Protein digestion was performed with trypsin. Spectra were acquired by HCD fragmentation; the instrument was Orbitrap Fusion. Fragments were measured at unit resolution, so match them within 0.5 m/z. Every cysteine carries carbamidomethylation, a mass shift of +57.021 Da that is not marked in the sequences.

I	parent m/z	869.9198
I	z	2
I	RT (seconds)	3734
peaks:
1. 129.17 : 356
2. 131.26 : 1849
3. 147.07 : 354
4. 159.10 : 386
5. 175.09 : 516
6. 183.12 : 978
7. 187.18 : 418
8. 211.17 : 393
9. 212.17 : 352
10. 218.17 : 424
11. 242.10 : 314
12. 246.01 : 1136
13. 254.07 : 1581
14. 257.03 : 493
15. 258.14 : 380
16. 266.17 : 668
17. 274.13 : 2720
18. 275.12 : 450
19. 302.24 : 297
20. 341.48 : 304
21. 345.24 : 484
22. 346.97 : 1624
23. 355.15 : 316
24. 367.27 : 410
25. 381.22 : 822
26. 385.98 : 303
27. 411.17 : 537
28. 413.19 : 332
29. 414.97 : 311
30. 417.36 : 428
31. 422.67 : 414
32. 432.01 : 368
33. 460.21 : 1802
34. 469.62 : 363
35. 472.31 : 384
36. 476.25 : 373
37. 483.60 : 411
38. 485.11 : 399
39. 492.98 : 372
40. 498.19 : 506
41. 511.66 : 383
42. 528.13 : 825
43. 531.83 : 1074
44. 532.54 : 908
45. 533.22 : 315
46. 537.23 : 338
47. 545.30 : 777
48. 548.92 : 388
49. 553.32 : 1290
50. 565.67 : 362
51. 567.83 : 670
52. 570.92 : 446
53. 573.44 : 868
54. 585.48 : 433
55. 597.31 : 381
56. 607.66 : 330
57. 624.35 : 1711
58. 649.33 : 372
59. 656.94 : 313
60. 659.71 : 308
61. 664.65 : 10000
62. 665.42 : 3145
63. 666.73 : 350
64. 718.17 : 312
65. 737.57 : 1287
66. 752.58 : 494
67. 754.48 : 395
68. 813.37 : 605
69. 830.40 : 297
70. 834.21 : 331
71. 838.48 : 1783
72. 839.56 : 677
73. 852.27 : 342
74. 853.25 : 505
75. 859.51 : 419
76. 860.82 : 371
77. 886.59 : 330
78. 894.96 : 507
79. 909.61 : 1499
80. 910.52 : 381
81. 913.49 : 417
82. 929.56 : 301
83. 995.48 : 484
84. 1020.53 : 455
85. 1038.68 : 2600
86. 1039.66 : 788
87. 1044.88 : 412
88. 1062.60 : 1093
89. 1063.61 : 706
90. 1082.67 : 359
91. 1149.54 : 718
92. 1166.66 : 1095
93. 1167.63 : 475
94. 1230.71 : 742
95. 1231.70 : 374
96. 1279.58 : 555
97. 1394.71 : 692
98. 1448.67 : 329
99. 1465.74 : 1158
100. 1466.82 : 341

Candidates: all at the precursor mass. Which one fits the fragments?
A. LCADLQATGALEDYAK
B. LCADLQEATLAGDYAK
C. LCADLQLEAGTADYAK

Pick B, LCADLQEATLAGDYAK. How many b and y ions does each candidate match? 13 for A, 19 for B and 13 for C.

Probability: 0.99
Ion assignments:
| m/z | ion |
|---|---|
| 129.17 | y1-H2O |
| 147.07 | y1 |
| 218.17 | y2 |
| 274.13 | b2 |
| 345.24 | b3 |
| 381.22 | y3 |
| 460.21 | b4 |
| 545.30 | a5 |
| 553.32 | y5 |
| 573.44 | b5 |
| 624.35 | y6 |
| 737.57 | y7 |
| 813.37 | b7-NH3 |
| 830.40 | b7 |
| 838.48 | y8 |
| 839.56 | y8 isotope |
| 909.61 | y9 |
| 910.52 | y9 isotope |
| 1020.53 | y10-H2O |
| 1038.68 | y10 |
| 1039.66 | y10 isotope |
| 1166.66 | y11 |
| 1167.63 | y11 isotope |
| 1394.71 | y13 |
| 1465.74 | y14 |
| 1466.82 | y14 isotope |